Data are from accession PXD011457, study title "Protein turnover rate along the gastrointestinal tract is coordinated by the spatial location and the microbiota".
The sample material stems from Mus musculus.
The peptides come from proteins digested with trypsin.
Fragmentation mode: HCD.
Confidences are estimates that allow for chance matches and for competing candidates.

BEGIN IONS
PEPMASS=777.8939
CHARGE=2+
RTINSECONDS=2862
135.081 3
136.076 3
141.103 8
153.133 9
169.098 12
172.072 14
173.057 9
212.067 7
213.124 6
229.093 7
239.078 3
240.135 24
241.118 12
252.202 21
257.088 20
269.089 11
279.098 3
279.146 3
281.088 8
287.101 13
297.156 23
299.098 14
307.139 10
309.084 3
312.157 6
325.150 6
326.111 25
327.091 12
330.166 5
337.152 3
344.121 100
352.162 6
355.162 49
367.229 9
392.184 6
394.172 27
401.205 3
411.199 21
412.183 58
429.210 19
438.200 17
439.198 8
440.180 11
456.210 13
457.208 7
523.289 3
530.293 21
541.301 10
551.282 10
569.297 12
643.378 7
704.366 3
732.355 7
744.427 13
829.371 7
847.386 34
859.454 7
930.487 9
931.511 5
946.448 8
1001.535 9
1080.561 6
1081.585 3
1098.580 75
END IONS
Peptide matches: {"DGNGIPAADTLYDVK[+6.0201]": 0.99}
Molecular formula: C61[13C]6H105N17O25 | Calculated monoisotopic mass: 1553.7669 Da | Backbone bonds with an ion: 13 of 14
Interpreted peaks: 136.076 Imm-Y, 141.103 internal-PA-CO, 153.133 y1, 169.098 internal-PA, 172.072 internal-GN, 173.057 b2, 229.093 internal-GNG, 240.135 internal-PAA, 252.202 y2, 269.089 b3-H2O, 279.098 internal-YD, 287.101 b3, 312.157 internal-DTL-H2O, 326.111 b4-H2O, 327.091 b4-NH3, 330.166 internal-DTL, 344.121 b4, 355.162 internal-PAAD, 367.229 y3, 392.184 internal-LYD, 401.205 internal-ADTL, 429.210 a5, 439.198 b5-H2O, 440.180 b5-NH3, 456.210 internal-PAADT, 457.208 b5, 530.293 y4, 569.297 internal-PAADTL, 643.378 y5, 744.427 y6, 859.454 y7, 930.487 y8, 1001.535 y9, 1080.561 y10-H2O, 1098.580 y10